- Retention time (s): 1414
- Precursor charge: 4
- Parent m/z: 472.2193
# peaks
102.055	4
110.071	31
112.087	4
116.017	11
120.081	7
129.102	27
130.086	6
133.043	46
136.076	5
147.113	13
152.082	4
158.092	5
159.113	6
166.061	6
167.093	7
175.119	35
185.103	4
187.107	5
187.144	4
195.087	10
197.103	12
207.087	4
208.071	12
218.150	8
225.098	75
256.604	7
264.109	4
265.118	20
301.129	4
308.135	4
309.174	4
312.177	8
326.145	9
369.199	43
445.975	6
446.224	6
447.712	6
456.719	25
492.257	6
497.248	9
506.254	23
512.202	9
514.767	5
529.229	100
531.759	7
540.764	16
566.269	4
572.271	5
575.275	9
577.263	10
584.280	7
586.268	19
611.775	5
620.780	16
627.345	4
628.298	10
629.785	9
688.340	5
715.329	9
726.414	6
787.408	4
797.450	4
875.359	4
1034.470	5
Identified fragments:
m/z 102.055: immonium E
m/z 110.071: immonium H
m/z 112.087: immonium R-17
m/z 120.081: immonium F
m/z 133.043: immonium C(cam)
m/z 158.092: y1-17
m/z 159.113: internal SV-28
m/z 167.093: internal GH-28
m/z 175.119: y1
m/z 185.103: y3^2
m/z 187.107: internal SV
m/z 195.087: internal GH
m/z 197.103: a2
m/z 207.087: b2-18
m/z 225.098: b2
m/z 265.118: y4^2
m/z 308.135: b3-18
m/z 312.177: y2
m/z 326.145: b3
m/z 369.199: y3
m/z 447.712: b8-18^2
m/z 456.719: b8^2
m/z 497.248: b9-18^2
m/z 506.254: b9^2
m/z 529.229: y4
m/z 577.263: b10-18^2
m/z 586.268: b10^2
m/z 620.780: b11-18^2
m/z 628.298: y5
m/z 629.785: b11^2
m/z 715.329: y6
m/z 875.359: y7
Ranking:
1. SHTGERPFVC(+57.02)SVC(+57.02)GHR [very high, 99%]
Formula: C77H120N28O24S2; Theoretical neutral mass: 1884.8472 Da; Backbone bonds with an ion: 10 of 15; Protein match: Sal-like protein 4 (SALL4, Q9UJQ4); Protein's organism: Homo sapiens; Measured neutral mass: 1884.848 Da; Stretches of unproven order: S1-H2, G4-F8

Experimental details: The biological source of the sample is Homo sapiens. Enzyme used for proteolysis: trypsin. Fragmentation by HCD.